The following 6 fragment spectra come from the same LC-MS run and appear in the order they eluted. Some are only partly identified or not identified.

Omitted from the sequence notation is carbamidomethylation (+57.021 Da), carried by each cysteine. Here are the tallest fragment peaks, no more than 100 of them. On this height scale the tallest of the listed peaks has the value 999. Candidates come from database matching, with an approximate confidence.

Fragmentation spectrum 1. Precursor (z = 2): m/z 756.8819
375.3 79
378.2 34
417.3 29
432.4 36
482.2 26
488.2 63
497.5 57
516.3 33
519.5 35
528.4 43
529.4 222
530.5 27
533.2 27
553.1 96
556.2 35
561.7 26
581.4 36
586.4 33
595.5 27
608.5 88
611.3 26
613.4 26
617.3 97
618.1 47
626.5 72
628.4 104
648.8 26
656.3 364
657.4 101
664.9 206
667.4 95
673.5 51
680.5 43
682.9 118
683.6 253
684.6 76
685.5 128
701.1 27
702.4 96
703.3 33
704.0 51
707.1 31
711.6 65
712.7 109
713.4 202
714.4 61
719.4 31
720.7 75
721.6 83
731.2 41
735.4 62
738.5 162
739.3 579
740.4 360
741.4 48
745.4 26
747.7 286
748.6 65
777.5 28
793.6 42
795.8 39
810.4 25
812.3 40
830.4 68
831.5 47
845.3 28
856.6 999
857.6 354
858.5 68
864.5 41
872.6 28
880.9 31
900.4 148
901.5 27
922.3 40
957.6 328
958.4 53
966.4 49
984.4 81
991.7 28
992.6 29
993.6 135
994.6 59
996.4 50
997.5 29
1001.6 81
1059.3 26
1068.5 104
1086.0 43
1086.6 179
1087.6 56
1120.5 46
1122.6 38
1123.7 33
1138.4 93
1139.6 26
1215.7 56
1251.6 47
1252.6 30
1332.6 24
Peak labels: y3 = 375.3; y4 = 432.4; a5 = 528.4; y5 = 529.4; y5 isotope = 530.5; y6 = 586.4; b6-H2O = 595.5; y12++ = 608.5; b6 = 613.4; y13++ = 664.9; y7 = 683.6; y7 isotope = 684.6; precursor-H2O++ = 747.7; b8 = 830.4; b8 isotope = 831.5; y9 = 900.4; y9 isotope = 901.5; y10 = 957.6; y10 isotope = 958.4; b10-H2O = 966.4; b10 = 984.4; y11-H2O = 1068.5; y11 = 1086.6; y11 isotope = 1087.6; b12-H2O = 1120.5; b12 = 1138.4; b12 isotope = 1139.6; y12 = 1215.7; b14 = 1332.6
Candidate peptides: {"LALEEGCGPGPGPPR(+6.02)": "99%"}
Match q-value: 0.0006
From protein: E3 ubiquitin-protein ligase TRIM47 (Trim47, Q8C0E3)
Species: Mus musculus
Measured neutral mass: 1511.749 Da

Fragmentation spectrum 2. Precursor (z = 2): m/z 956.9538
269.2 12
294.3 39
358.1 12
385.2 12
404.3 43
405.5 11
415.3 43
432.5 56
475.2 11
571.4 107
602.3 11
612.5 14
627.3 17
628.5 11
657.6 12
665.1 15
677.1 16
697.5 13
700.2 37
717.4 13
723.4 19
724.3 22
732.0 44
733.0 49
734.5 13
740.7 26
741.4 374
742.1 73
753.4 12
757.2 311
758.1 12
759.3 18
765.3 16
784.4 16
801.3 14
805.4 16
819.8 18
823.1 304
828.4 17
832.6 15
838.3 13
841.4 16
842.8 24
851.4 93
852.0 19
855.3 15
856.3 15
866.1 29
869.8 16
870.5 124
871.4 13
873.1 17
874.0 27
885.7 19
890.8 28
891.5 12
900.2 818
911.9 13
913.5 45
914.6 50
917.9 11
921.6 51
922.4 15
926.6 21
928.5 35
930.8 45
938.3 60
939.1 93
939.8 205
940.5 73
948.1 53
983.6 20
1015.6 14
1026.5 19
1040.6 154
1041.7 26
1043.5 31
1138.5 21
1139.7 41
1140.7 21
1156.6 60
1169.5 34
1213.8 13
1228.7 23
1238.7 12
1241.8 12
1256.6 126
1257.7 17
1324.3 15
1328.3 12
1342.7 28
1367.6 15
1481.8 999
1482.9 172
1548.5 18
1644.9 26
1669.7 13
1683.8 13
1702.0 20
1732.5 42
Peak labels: a4 = 404.3; b4-NH3 = 415.3; y4 = 571.4; y5 = 700.2; y13++ = 741.4; y6 = 757.2; y6 isotope = 758.1; y14++ = 823.1; y15++ = 851.4; y7 = 870.5; y7 isotope = 871.4; y16++ = 900.2; b9-NH3 = 913.5; precursor-H2O++ = 948.1; y8 = 983.6; y9 = 1040.6; y9 isotope = 1041.7; b10 = 1043.5; b11-H2O = 1138.5; b11-NH3 = 1139.7; b11-NH3 isotope = 1140.7; b11 = 1156.6; y10 = 1169.5; y11 = 1256.6; y11 isotope = 1257.7; b13 = 1342.7; y13 = 1481.8; y13 isotope = 1482.9; y14 = 1644.9; y15 = 1702.0
Candidate peptides: {"NPGYPQSEGLLGECMVR(+6.02)": "99%"}
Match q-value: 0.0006
From protein: Endophilin-A2 (Sh3gl1, Q62419)
Species: Mus musculus
Measured neutral mass: 1911.893 Da

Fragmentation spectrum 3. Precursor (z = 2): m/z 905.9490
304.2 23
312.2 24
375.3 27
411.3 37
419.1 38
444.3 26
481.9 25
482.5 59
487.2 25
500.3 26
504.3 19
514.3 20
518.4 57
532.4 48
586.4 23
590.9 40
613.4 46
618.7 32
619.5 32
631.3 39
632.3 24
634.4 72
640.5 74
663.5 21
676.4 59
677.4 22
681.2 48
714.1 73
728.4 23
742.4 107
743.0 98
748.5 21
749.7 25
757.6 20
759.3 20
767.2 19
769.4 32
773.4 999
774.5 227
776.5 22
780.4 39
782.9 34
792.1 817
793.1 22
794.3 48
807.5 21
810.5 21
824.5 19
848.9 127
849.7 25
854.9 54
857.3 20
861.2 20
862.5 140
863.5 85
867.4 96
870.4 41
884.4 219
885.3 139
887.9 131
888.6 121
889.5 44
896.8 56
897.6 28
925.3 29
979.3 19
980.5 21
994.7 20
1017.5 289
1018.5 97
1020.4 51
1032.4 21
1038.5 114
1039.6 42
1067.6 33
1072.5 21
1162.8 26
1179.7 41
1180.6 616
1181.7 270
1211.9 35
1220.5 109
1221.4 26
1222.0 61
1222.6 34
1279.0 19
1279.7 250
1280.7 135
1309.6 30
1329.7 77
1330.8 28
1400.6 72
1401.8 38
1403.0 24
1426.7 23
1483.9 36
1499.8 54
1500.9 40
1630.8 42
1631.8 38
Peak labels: y2 = 312.2; y3 = 411.3; a5 = 504.3; b5-H2O = 514.3; b5 = 532.4; b6-H2O = 613.4; b6 = 631.3; y6 = 676.4; y6 isotope = 677.4; y13++ = 742.4; y7 = 773.4; y7 isotope = 774.5; b7-H2O = 776.5; y14++ = 792.1; y9 = 1017.5; y9 isotope = 1018.5; b9 = 1038.5; b9 isotope = 1039.6; y10 = 1180.6; y10 isotope = 1181.7; y11 = 1279.7; y11 isotope = 1280.7; b12 = 1329.7; b12 isotope = 1330.8; b13 = 1400.6; b13 isotope = 1401.8; y12 = 1426.7; y13 = 1483.9; b14 = 1499.8; b14 isotope = 1500.9; b15 = 1630.8; b15 isotope = 1631.8
Candidate peptides: {"IDVGFVYDEPGHAVMR(+6.02)": "99%"}
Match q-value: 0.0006
From protein: Myoferlin (Myof, Q69ZN7)
Species: Mus musculus
Measured neutral mass: 1809.883 Da

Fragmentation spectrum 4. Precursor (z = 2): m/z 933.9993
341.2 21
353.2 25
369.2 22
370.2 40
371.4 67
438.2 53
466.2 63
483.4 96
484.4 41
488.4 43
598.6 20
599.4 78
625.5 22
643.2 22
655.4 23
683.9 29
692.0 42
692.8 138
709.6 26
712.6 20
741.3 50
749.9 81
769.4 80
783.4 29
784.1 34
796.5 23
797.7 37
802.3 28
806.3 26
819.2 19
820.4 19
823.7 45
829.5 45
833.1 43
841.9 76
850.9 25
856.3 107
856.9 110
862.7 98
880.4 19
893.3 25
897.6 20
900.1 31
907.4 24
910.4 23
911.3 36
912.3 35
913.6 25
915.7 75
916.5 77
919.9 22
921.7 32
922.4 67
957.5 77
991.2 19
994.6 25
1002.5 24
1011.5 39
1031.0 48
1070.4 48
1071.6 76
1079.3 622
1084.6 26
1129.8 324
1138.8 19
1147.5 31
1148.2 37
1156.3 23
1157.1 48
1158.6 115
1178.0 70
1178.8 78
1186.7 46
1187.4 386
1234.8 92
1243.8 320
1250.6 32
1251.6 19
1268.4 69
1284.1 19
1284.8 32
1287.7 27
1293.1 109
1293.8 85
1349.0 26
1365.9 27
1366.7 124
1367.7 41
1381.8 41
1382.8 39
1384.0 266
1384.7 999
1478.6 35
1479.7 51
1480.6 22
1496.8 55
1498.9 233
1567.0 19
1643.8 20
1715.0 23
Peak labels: y3-H2O = 353.2; b4 = 369.2; y3 = 371.4; b5 = 483.4; y5 = 599.4; y13++ = 692.8; b7 = 709.6; y6 = 712.6; y14++ = 749.9; y7 = 769.4; b8 = 796.5; y8 = 856.3; b9 = 910.4; y9 = 957.5; b10-NH3 = 994.6; b10 = 1011.5; y10 = 1071.6; y11 = 1158.6; b13-H2O = 1250.6; y12 = 1287.7; b14-NH3 or y13-H2O = 1366.7; b14 = 1384.0; y13 = 1384.7; b15-NH3 = 1479.7; b15 = 1496.8; y14 = 1498.9; b16 = 1643.8; b17 = 1715.0
Candidate peptides: {"LAALNPESNTSGLDIFAK(+6.02)": "99%"}
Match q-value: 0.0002
From protein: Chloride intracellular channel protein 1 (Clic1, Q9Z1Q5)
Species: Mus musculus
Measured neutral mass: 1865.984 Da

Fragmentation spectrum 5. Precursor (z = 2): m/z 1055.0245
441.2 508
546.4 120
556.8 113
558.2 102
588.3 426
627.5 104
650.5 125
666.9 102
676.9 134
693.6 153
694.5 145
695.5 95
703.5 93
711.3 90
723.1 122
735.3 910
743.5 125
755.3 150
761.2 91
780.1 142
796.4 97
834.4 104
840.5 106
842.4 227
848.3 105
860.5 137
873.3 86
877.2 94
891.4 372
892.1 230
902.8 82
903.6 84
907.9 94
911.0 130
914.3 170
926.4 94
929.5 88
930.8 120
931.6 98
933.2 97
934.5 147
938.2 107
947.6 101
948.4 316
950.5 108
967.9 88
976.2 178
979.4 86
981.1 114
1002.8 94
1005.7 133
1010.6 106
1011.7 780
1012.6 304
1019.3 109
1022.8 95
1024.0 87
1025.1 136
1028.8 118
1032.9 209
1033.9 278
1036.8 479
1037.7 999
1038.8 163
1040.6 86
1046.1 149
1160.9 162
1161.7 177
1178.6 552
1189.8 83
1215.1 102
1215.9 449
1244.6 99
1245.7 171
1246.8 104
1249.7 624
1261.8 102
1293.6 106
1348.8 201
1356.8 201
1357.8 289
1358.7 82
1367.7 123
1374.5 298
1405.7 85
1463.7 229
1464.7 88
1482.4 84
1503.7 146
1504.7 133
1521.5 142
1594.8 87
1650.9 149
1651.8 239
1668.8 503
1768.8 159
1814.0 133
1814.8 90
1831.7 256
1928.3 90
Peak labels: y3 = 441.2; y4 = 588.3; y5 = 735.3; b7 = 761.2; y6 = 834.4; b8-H2O = 842.4; b8 = 860.5; y16++ = 934.5; y7 = 948.4; precursor-H2O++ = 1046.1; y9 = 1178.6; y10 = 1249.7; y11 = 1348.8; y12 = 1463.7; y12 isotope = 1464.7; b14-H2O = 1503.7; y13 = 1594.8; b15-H2O = 1650.9; b15-NH3 = 1651.8; b15 = 1668.8; y15 = 1768.8
Candidate peptides: {"QLVSSMDVAETNVFFYPR(+6.02)": "99%"}
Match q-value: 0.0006
From protein: SEC24 homolog C, COPII coat complex component (Sec24c, G3X972)
Species: Mus musculus
Measured neutral mass: 2108.034 Da

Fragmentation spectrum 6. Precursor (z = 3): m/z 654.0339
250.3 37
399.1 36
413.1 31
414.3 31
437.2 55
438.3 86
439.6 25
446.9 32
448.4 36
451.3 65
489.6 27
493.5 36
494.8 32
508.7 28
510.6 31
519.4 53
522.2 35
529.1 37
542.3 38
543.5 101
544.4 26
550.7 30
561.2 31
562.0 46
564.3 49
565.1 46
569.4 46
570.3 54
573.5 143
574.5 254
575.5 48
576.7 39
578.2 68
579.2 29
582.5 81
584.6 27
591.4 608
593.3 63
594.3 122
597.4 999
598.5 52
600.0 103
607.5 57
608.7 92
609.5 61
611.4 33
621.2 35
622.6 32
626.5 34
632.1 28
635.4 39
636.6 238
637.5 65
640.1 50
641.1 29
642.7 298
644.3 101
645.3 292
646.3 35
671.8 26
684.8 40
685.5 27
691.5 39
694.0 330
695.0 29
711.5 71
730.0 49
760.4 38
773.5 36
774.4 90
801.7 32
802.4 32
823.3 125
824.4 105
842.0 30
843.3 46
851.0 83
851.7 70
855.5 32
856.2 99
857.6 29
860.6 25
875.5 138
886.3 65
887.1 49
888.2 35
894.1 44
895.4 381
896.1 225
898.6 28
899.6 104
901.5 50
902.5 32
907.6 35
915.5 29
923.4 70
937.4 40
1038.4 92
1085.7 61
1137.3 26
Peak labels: y8++ = 438.3; b10++ = 543.5; y5 = 574.5; y5 isotope = 575.5; y16-H2O+++ = 591.4; b11++ = 594.3; y16+++ = 597.4; y6 = 645.3; y6 isotope = 646.3; b13++ = 694.0; y7 = 774.4; b16++ = 856.2; y8 = 875.5; y16++ = 895.4; b10 = 1085.7
Candidate peptides: {"VAPDEHPILLTEAPLNPK(+6.02)": "75%"}
Measured neutral mass: 1959.080 Da

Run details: Organism: Mus musculus. The study asks which proteins are induced by TGFβ in the mouse pituitary cell line TtT/GF, which has folliculostellate and pericyte-like properties. SILAC was used: vehicle-treated cells in light medium were mixed with heavy-labelled cells treated with TGFβ or with the TGFβ receptor I inhibitor SB431542, in three experiments, with fractionated samples measured twice. Sample conditions: strain: TtT/GF; material: cultured cells; silac mix: vehicle (light) and TGFβ (heavy); fraction: fraction 4. Digested with trypsin. Data were collected on LTQ Orbitrap. Fragments were measured at unit resolution, so match them within 0.5 m/z.